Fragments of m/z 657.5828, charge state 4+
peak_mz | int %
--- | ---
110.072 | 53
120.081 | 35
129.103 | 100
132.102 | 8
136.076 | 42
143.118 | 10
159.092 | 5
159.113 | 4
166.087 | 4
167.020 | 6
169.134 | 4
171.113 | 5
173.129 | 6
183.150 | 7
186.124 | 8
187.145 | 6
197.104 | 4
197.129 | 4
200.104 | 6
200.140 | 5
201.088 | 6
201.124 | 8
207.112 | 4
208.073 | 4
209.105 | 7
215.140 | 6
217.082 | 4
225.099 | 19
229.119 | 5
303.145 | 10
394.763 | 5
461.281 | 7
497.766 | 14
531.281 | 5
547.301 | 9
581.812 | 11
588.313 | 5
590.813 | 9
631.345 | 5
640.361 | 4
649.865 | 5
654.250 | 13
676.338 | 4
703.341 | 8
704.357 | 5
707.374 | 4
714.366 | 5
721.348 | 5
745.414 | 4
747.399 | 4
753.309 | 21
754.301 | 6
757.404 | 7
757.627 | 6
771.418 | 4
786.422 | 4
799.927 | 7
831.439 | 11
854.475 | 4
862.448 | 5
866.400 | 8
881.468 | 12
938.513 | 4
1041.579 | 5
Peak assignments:
166.09,y_1 +F
303.15,y_2 +H
588.31,y_5 +LTA
703.34,y_6 +D
831.44,y_7 +K
1041.58,y_9 +PI
649.87,y_12^2+ +GVT
707.37,y_13^2+ +D
771.42,y_14^2+ +K
799.93,y_15^2+ +G
881.47,y_16^2+ +Y
225.10,b_2 +SH
654.25,b_6
753.31,b_7 +V
866.40,b_8 +I
197.10,a_2
173.13,int. VT-CO
186.12,int. GK
187.15,int. LT-CO
197.13,int. LT-H2O
201.12,int. VT
209.11,int. AH
215.14,int. LT
229.12,int. DL
110.07,imm(H)
120.08,imm(F)
136.08,imm(Y)
Suggested sequence: SHGEENVIYGKDGVTPIKDLTAHF
Confidence: confident, 99%
Formula: C117H179N31O38 | Mass error: -0.2 ppm | Backbone bonds with an ion: 14 of 23 | Species: Homo sapiens | Neutral mass: 2626.302 Da

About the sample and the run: Species in the dataset: Escherichia coli and Homo sapiens. The experiment did not involve protease digestion of the sample. The peptide ions were fragmented by HCD; the mass spectrometer was Orbitrap Exploris 480.